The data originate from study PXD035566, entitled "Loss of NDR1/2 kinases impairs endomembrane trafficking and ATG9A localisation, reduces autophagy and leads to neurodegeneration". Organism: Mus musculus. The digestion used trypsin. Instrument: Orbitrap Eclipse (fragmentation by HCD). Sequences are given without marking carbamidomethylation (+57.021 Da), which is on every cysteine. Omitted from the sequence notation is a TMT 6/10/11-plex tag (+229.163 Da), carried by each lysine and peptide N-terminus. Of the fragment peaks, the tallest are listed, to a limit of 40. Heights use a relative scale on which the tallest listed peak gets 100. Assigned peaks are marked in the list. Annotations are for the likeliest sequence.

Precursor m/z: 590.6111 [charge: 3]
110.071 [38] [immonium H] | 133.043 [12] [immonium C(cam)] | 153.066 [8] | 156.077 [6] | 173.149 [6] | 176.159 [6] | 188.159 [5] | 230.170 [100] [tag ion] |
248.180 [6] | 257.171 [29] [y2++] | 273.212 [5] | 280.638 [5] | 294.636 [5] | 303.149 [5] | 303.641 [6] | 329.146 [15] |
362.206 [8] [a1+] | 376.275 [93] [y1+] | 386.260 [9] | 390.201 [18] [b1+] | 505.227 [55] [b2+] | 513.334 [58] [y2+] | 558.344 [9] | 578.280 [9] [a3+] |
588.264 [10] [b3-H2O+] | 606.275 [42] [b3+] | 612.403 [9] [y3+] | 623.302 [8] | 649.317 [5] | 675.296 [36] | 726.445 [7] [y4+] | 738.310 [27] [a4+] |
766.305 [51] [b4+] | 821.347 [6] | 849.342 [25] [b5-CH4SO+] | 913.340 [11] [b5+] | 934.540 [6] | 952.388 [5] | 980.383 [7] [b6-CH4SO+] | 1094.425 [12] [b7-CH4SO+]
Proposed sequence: CDTCM[+15.9949]MNVHK (80%); CDTCMM[+15.9949]NVHK (20%)